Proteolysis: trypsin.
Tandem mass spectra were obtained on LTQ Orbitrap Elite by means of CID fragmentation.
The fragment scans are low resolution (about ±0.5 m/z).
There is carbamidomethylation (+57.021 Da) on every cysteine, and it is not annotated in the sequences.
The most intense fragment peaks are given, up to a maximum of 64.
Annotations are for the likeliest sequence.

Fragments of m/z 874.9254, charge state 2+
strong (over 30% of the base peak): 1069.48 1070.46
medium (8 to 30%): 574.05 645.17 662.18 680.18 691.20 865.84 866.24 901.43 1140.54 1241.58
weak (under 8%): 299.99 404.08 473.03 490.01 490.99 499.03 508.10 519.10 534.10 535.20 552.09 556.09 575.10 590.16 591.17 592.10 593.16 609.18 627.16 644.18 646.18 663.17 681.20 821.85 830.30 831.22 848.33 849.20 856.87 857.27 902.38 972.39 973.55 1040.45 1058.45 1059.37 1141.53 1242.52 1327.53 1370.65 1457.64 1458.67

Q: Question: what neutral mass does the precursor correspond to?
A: By the relation M = (m/z − 1.00728) × 2, M is 1747.836 Da.

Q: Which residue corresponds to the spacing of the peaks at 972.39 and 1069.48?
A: The distance between the peaks is 97.09, which fits the residue mass of proline (P), 97.05.

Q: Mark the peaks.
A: y11 (1069.48), y11+i (1070.46), precursor-H2O^2 (865.84), y9 (901.43), b6-H2O (662.18), y12 (1140.54), b6 (680.18), y7 (691.20), y13 (1241.58), y9+i (902.38), y15 (1457.64), b5-NH3 (592.10), b8 (848.33), y13+i (1242.52), y15+i (1458.67), b8-NH3 (831.22), b8-H2O (830.30), y10 (972.39), b10 (1058.45), y5 (519.10), y4 (404.08), b6+i (681.20), b4 (508.10), b10-H2O (1040.45), b5 (609.18), b8+i (849.20), b5-NH3+i (593.16), b13-H2O (1327.53), b10+i (1059.37), y10+i (973.55)

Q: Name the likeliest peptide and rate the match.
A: QYSETAPAPITADASAR (99%)